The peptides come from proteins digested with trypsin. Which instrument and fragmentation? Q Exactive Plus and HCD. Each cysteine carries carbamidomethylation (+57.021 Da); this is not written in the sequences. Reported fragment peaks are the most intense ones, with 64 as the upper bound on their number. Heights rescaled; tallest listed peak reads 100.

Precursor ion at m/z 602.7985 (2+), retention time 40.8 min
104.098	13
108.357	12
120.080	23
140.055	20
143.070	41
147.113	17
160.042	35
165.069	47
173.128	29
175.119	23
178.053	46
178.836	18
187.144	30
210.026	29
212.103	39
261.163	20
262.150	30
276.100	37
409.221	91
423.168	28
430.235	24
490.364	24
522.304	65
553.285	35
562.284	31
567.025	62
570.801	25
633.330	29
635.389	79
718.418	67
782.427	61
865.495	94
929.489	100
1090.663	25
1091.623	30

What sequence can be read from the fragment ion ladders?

The precursor ion at m/z 602.7985 carries charge 2+, so its neutral mass is 1203.582 Da.

y series, C-terminal end first, starting from the mass of water plus a proton (19.018):
y1 175.119: +156.101 = R
y2 262.150: +87.031 = S
y3 409.221: +147.071 = F
y4 522.304: +113.083 = L/I
y5 635.389: +113.085 = L/I
y6 782.427: +147.038 = M(+15.99)
y7 929.489: +147.062 = F
The whole peptide (MH+) lies 275.10 above the last y ion, matching perhaps M(+15.99) + Q (order unknown)

The b-ion series, read from the N-terminus, with a start of 1.007 (one proton):
b2 276.100: +275.093 = perhaps M(+15.99) + Q (order unknown)
b3 423.168: +147.068 = F

These singly charged ions give only part of the sequence: [gap 275.093]FM(ox)LLFSR. L stands for leucine or isoleucine, which have the same mass.

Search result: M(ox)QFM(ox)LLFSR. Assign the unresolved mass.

275.093 Da is M(ox)Q, whose residues add up to 275.094.
Peptide mass: 1203.578 Da (calculated).

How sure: 0.99
Annotation: 175.12 is y1 +R, 262.15 is y2 +S, 409.22 is y3 +F, 522.30 is y4 +L, 635.39 is y5 +L, 782.43 is y6 +M(ox), 929.49 is y7 +F, 276.10 is b2 +M(ox)Q, 423.17 is b3 +F, 718.42 is y6-CH4SO, 865.50 is y7-CH4SO, 212.10 is b2-CH4SO, 120.08 is imm(F)